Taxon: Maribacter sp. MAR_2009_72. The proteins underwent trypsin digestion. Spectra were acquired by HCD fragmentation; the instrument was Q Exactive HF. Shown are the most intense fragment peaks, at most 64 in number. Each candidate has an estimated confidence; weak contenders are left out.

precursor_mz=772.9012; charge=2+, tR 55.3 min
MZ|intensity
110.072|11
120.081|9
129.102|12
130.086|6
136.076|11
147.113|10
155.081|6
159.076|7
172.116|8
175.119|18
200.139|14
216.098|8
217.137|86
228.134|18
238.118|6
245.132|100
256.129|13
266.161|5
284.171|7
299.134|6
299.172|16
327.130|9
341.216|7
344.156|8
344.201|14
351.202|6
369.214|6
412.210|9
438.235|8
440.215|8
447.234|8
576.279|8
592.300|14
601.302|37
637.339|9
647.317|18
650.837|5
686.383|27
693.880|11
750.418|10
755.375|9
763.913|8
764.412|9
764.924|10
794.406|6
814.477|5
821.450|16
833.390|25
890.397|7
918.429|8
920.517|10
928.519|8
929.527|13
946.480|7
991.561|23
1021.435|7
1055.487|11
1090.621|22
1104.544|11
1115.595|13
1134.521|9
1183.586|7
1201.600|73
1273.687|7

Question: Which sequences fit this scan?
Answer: MLVPGTLWAEYHK
Estimated probability: 0.99

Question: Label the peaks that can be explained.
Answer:
Imm-H 110.072
y1-H2O+ 129.102
y1-NH3+ 130.086
Imm-Y 136.076
y1+ 147.113
int(PG) 155.081
int(GT) 159.076
a2+ 217.137
int(PGT-H2O) 238.118
b2+ 245.132
int(PGT) 256.129
y2-H2O+ 266.161
y2+ 284.171
b3+ 344.201
int(PGTL) 369.214
y3+ 447.234
y4+ 576.279
y10-H2O++ 592.300
y10++ 601.302
y5+ 647.317
y11++ 650.837
y6+ 833.390
y7+ 946.480
y9+ 1104.544
y10-H2O+ 1183.586
y10+ 1201.600

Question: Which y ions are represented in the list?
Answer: y1, y2, y3, y4, y5, y6, y7, y9, y10 and y11.

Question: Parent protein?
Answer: Xaa-Pro aminopeptidase (SAMN05192545_3294, A0ABY0UWX7, Maribacter dokdonensis), residues 326 to 338; the same sequence is also encoded elsewhere (other genes: 1).